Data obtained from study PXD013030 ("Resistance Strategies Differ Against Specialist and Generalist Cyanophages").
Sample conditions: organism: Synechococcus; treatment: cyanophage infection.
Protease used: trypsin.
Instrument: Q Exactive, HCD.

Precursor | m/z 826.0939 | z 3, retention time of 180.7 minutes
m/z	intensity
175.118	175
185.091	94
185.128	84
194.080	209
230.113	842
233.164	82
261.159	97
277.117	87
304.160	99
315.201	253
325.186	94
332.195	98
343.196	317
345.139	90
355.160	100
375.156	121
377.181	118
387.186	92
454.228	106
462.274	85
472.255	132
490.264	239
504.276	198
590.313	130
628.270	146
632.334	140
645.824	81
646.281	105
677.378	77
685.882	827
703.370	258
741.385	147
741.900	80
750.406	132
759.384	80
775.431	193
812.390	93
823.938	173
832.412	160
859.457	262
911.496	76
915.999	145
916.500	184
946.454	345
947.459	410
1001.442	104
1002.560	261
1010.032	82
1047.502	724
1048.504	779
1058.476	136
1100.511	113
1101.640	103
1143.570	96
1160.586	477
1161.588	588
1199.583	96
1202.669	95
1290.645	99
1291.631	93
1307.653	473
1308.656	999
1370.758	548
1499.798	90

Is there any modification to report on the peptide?
Yes; carbamidomethylation on K18.

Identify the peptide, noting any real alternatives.
* LGTDAGMLAFEPATVNIK[+57.0215]AGDTVK: highly likely

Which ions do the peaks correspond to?
mz,ion
332.195,internal LAF
345.139,internal GTDA
387.186,b4
590.313,y6
628.270,b7-H2O
646.281,b7
677.378,y13-NH3++
685.882,y13++
741.900,y14-NH3++
750.406,y14++
775.431,y7
812.390,b9-H2O
823.938,y15++
859.457,y16++
915.999,y17++
916.500,y17++ isotope
1002.560,y9
1010.032,y19++
1202.669,y11
1370.758,y13
1499.798,y14

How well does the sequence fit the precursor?
The deviation from the calculated m/z of 826.0966 is -3.3 ppm.

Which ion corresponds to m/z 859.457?
Identity of m/z 859.457: y16++ - the last 16 residues (AFEPATVNIKAGDTVK), charge 2+.

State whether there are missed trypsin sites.
No missed cleavages.

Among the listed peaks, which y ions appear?
y6, y7, y9, y11, y13, y14, y15, y16, y17 and y19.